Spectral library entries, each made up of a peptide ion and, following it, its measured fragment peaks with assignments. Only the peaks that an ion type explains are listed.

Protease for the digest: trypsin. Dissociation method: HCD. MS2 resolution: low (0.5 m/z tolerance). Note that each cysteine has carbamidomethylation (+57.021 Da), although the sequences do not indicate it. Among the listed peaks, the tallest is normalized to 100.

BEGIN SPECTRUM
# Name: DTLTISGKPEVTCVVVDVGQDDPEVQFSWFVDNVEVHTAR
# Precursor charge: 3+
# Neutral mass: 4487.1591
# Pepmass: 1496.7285
Mass;rel_int;label
175.07;20.0;y1
217.06;43.1;b2
229.09;29.5;y2-NH3
246.10;16.4;y2
347.16;38.1;y3
413.15;82.3;b4-H2O
431.13;56.1;b4
484.27;77.0;y4
485.31;22.3;y4 isotope
526.24;42.5;b5-H2O
583.36;33.3;y5
631.27;21.0;b6
712.38;71.8;y6
737.13;36.6;y12++
780.37;16.9;y13++
811.26;38.0;y7
907.97;16.4;b17++
925.46;85.4;y8
1040.49;100.0;y9
1041.51;38.8;y9 isotope
1139.50;44.7;y10
1242.56;36.0;b12
1259.44;22.2;y21++
1286.56;94.9;y11
1287.62;41.4;y11 isotope
1472.77;18.3;y12
1491.04;16.6;precursor-H2O+++
1501.64;19.6;b14
1559.79;37.6;y13
1560.66;22.9;y13 isotope
1706.88;38.6;y14
1834.88;54.8;y15
END SPECTRUM
P(correct): 0.99

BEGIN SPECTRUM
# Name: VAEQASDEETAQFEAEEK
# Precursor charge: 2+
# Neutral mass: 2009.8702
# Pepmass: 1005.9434
Mass;rel_int;label
147.09;14.9;y1
171.14;65.8;b2
276.19;22.0;y2
282.11;15.6;b3-H2O
300.16;63.7;b3
405.20;30.9;y3
428.15;42.4;b4
471.19;11.9;a5
476.13;93.9;y4
477.26;18.3;y4 isotope
499.22;20.0;b5
605.22;51.9;y5
606.30;12.9;y5 isotope
735.33;16.2;y6-NH3
752.36;87.0;y6
753.20;42.2;y6 isotope
862.41;25.2;y7-H2O
880.42;54.5;y7
951.37;37.6;y8
1052.49;86.8;y9
1053.48;48.3;y9 isotope
1181.50;45.3;y10
1182.47;37.8;y10 isotope
1310.62;49.0;y11
1311.53;19.8;y11 isotope
1425.61;54.6;y12
1426.62;25.9;y12 isotope
1512.69;100.0;y13
1513.71;61.7;y13 isotope
1583.61;40.0;y14
1584.81;24.5;y14 isotope
END SPECTRUM
P(correct): 0.99

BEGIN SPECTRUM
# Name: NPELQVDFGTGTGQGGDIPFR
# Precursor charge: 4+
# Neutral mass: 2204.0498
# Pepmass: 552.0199
Mass;rel_int;label
175.06;26.8;y1
212.13;25.0;b2
305.19;11.3;y2-NH3
322.19;11.9;y2
324.11;8.5;b3-NH3 or y5++
341.33;9.2;b6++ or b3
402.23;26.0;y3-NH3
419.28;100.0;y3
437.26;9.5;b4-NH3
454.11;21.0;b4
455.02;6.2;b4 isotope
532.18;38.2;y4
582.31;22.7;b5
663.33;5.5;b6-H2O
681.32;17.4;b6
687.38;5.4;y6-NH3
761.40;32.9;y7
762.27;16.7;y7 isotope
796.29;9.1;b7
946.45;8.3;y9
1104.58;5.4;y11
END SPECTRUM
P(correct): 0.99

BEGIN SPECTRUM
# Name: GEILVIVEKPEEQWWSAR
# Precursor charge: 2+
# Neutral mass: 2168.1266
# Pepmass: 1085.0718
Mass;rel_int;label
174.97;10.8;y1
187.07;11.3;b2
272.17;9.0;a3
300.11;53.0;b3
315.13;4.8;y3-H2O
333.14;15.7;y3
385.15;7.8;a4
413.14;35.3;b4
414.12;7.7;b4 isotope
484.29;10.5;a5
512.26;36.7;b5
513.30;5.6;b5 isotope
658.78;4.1;y10++
705.27;5.4;y5
833.43;7.2;y6
962.64;18.4;b16++
1170.44;5.3;y9-H2O
1171.41;10.7;y9-NH3
1188.56;100.0;y9
1316.60;37.0;y10
1317.64;17.9;y10 isotope
1428.60;4.3;y11-NH3
1429.71;4.8;y11-NH3 isotope
1445.69;32.0;y11
1446.65;17.1;y11 isotope
1544.80;33.2;y12
1657.77;34.8;y13
1756.93;19.3;y14
1757.92;11.4;y14 isotope
1869.95;4.2;y15
END SPECTRUM
P(correct): 0.99

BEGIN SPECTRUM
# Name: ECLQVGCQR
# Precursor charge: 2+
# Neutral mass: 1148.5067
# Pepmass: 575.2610
Mass;rel_int;label
175.14;18.9;y1
262.09;9.1;a2
272.06;46.4;b2-H2O
290.03;33.2;b2
385.05;19.9;b3-H2O
446.16;4.5;y3-NH3
463.13;8.1;y3
503.13;9.5;y4-NH3 or a4
514.15;3.2;b4-NH3
520.23;100.0;y4
521.21;22.6;y4 isotope
531.20;5.5;b4
619.24;79.9;y5
730.30;30.1;y6-NH3
731.31;9.5;y6-NH3 isotope
747.36;61.4;y6
860.43;54.7;y7
861.41;18.9;y7 isotope
END SPECTRUM
P(correct): 0.99

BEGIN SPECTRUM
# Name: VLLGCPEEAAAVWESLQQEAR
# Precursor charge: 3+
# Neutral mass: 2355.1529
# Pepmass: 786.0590
Mass;rel_int;label
159.09;65.6;Imm-W
174.98;9.2;y1
213.13;23.2;b2
246.13;25.7;y2
316.03;7.8;y5++
503.28;16.6;y4
543.24;13.0;b5
631.31;23.3;y5
698.84;9.6;b13++
744.32;27.6;y6
769.41;8.0;b7
831.44;83.2;y7
832.43;24.0;y7 isotope
898.38;13.2;b8
941.43;9.1;a9
960.53;72.7;y8
961.51;24.0;y8 isotope
1111.49;20.3;b11
1112.39;12.3;b11 isotope
1146.54;100.0;y9
1147.54;36.9;y9 isotope
1245.58;25.6;y10
1246.46;12.3;y10 isotope
1316.63;11.6;y11
END SPECTRUM
P(correct): 0.99